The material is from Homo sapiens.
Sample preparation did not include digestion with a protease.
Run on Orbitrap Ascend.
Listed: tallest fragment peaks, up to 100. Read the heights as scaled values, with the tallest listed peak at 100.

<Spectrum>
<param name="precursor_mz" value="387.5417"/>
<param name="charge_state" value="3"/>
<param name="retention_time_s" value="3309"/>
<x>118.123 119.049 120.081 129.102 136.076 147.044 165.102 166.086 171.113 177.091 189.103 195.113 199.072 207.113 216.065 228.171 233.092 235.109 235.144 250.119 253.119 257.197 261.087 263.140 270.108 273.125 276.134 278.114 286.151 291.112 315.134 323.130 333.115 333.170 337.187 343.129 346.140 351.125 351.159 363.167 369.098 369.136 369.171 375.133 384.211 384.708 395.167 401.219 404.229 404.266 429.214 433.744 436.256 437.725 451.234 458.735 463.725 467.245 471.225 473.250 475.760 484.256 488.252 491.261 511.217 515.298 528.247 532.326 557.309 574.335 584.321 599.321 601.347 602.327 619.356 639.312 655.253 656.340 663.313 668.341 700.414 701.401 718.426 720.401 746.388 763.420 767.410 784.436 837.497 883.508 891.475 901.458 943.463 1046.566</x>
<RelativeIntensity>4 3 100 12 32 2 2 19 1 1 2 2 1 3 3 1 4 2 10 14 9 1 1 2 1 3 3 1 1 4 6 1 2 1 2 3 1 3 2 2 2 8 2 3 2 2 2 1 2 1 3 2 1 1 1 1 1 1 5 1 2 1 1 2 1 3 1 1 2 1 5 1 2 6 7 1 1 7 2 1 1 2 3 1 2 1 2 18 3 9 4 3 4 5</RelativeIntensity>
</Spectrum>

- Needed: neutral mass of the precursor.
  The value is 1159.603 Da, the product of (m/z − 1.00728) and 3.

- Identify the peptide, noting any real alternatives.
  NYVKKFQSF
Posterior probability: 99%

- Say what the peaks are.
  120.081 Imm-F
136.076 Imm-Y
166.086 y1
228.171 int. VK
235.109 y2-H2O
235.144 int. YV-CO
250.119 a2
253.119 y2
257.197 int. KK
261.087 b2-NH3
263.140 int. YV
276.134 int. FQ
278.114 b2
363.167 y3-H2O
384.211 y6-NH3++
404.229 int. KFQ
404.266 int. KKF
433.744 y7-NH3++
488.252 b4-NH3
491.261 int. KFQS
511.217 y4-NH3
528.247 y4
532.326 int. KKFQ
639.312 y5-NH3
656.340 y5
763.420 b6-NH3
767.410 y6-NH3
784.436 y6
883.508 y7
891.475 b7-NH3
1046.566 y8

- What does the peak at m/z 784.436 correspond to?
  m/z 784.436 is assigned as y6, that is, the last 6 residues (KKFQSF), charge 1+.